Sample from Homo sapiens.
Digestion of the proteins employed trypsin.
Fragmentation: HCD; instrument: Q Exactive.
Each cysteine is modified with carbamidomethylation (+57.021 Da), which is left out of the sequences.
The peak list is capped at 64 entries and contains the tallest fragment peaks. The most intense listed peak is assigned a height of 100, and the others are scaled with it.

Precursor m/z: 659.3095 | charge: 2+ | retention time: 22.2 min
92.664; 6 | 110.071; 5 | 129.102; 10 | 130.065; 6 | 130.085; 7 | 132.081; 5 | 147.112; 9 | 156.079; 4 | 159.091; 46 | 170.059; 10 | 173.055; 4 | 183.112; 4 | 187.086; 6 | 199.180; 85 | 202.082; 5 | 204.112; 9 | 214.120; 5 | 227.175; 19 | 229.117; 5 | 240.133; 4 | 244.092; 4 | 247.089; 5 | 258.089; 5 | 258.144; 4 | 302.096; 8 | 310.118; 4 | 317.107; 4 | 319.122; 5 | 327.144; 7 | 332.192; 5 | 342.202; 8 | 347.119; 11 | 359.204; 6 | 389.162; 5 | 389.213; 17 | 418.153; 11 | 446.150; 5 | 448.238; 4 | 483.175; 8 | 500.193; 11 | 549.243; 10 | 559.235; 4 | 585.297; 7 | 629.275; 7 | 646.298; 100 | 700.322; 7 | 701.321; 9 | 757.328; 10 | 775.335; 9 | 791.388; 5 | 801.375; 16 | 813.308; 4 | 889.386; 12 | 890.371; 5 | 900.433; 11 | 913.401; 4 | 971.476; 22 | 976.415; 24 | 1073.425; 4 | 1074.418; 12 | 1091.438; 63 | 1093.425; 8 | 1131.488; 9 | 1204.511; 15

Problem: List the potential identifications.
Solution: ILDSNEPCGGQK (prob. 0.99)

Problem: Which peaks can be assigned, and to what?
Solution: y1-H2O = 129.102, y1-NH3 = 130.085, y1 = 147.112, a2 = 199.180, SN internal = 202.082, b2 = 227.175, LD internal = 229.117, NE internal = 244.092, PC internal = 258.089, y2-NH3 = 258.144, DSN internal = 317.107, y3 = 332.192, b3 = 342.202, y4 = 389.213, DSNE internal = 446.150, PCGGQ internal = 500.193, y5 = 549.243, y6-NH3 = 629.275, y6 = 646.298, y7-H2O = 757.328, y7 = 775.335, y8 = 889.386, y9 = 976.415, y10-H2O = 1073.425, y10-NH3 = 1074.418, y10 = 1091.438, y11 = 1204.511

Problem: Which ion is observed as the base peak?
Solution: That peak, m/z 646.298, is y6: the last 6 residues (PCGGQK), charge 1+.

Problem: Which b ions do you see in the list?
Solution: b2 and b3.